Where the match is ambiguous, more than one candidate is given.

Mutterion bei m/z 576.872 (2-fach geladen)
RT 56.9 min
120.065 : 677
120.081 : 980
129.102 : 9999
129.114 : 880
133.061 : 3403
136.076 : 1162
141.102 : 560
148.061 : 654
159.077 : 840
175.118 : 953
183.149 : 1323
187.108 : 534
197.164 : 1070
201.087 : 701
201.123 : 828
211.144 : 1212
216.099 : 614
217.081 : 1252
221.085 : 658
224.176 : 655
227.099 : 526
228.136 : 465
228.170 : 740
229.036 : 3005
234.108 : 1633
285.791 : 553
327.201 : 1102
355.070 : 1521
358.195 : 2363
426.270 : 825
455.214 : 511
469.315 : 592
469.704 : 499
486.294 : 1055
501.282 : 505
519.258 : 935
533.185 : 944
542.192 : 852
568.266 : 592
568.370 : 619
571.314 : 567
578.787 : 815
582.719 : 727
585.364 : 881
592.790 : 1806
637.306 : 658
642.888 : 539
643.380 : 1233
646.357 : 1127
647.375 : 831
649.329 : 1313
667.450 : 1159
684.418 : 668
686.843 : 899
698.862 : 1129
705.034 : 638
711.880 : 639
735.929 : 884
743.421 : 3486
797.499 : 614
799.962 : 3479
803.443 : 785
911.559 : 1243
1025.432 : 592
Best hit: KLNLVVKPLE (strong, 90%)
Molecular formula: C54H97N13O14
Explained intensity: 13%
Bond coverage: 7 of 9
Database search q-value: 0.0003
Residues the ladder does not order: K1-L2, P8-L9
Fragment annotation:
m/z 358.195: y3
m/z 911.559: y8
m/z 667.450: b6
m/z 486.294: y4
m/z 585.364: y5
m/z 684.418: y6
m/z 224.176: b2-H2O
m/z 148.061: y1
m/z 797.499: y7
m/z 469.315: b4

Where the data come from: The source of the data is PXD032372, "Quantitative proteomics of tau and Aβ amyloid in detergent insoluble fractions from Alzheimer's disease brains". Origin (species): Homo sapiens. Conditions of this sample: material: frontal cortex; clinical group: Alzheimer's disease. Digestion protease: Lys-N. Instrument used: Orbitrap Eclipse. Fragmentation used: HCD.